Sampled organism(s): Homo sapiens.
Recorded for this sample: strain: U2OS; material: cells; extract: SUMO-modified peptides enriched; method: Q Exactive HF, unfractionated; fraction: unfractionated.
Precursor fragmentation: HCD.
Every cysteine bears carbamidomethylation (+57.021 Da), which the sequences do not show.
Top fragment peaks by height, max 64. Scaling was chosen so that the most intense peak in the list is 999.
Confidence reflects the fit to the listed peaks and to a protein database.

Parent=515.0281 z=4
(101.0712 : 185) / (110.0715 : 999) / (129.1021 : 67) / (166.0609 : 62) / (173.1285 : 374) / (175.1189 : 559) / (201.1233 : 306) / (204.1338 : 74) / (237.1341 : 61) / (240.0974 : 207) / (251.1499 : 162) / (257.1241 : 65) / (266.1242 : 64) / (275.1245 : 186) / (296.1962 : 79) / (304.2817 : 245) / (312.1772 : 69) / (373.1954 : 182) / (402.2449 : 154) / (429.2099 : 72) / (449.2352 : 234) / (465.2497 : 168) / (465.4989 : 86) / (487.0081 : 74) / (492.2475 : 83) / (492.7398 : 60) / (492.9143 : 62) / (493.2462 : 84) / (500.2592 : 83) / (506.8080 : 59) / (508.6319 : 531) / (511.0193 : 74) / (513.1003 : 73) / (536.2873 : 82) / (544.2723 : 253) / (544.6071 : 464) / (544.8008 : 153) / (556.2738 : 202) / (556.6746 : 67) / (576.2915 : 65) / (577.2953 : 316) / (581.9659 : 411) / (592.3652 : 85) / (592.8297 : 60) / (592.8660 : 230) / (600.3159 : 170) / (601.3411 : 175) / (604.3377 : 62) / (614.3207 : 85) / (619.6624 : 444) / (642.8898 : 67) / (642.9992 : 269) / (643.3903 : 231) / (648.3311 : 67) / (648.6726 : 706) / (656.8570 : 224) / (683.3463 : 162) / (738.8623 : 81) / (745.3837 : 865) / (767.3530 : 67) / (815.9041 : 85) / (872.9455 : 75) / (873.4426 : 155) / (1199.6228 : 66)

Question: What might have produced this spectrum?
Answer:
1. LSILHQHVQQQPAQHHR	near certain

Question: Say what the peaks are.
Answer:
imm. Q 101.07
imm. H 110.07
a2 173.13
y1 175.12
b2 201.12
internal HV 237.13
internal LH 251.15
internal QQ 257.12
internal HQ 266.12
internal HH 275.12
b3-18 296.20
y2 312.18
y6^2+ 373.20
y3 449.24
y8-17^2+ 492.74
y13^3+ 544.27
y13^3+ 13C 544.61
y4 577.30
y14^3+ 581.97
b10^2+ 592.83
y15^3+ 619.66
y5 648.33
y16^3+ 648.67
b11^2+ 656.86
y11^2+ 683.35
y12-17^2+ 738.86
y6 745.38
y13^2+ 815.90
y7 873.44